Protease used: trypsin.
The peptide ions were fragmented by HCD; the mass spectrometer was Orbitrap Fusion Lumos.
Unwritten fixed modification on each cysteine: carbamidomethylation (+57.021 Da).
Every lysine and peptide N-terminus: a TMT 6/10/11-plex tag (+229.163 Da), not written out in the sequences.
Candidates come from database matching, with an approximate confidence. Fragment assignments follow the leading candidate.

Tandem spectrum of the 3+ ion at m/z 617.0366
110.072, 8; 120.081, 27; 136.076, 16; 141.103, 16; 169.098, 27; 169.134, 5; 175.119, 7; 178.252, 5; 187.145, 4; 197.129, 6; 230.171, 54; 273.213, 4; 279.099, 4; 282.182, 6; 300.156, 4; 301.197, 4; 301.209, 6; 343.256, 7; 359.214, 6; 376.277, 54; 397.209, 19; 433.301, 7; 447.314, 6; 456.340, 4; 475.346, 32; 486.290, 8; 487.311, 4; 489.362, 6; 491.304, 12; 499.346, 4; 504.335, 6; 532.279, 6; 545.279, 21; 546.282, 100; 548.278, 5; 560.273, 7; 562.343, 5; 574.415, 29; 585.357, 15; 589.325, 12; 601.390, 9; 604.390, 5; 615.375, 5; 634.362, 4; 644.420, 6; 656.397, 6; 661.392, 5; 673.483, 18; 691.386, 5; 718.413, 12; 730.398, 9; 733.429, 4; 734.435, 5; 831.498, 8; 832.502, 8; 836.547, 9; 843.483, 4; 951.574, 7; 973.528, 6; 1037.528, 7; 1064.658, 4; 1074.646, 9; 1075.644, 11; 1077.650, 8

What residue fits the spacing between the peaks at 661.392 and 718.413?
Subtraction gives 57.021, which matches the residue mass of glycine (G) (57.021).

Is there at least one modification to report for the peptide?
No modifications to list.

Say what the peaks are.
376.277: y1 +K
433.301: y2 +G
562.343: y3 +E
691.386: y4 +E
661.392: b4
718.413: b5 +G
831.498: b6 +I
120.081: imm F
230.171: cleaved tag
832.502: b6 isotope

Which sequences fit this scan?
1. VGFQGIITIEEGK	99%

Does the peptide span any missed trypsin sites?
No missed sites.

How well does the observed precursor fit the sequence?
The calculated m/z comes out at 617.0327, for an error of +6.3 ppm.

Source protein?
60 kDa chaperonin (Dhaf_0719, B8FVZ7), residues 167 to 179.

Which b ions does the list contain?
b4, b5 and b6.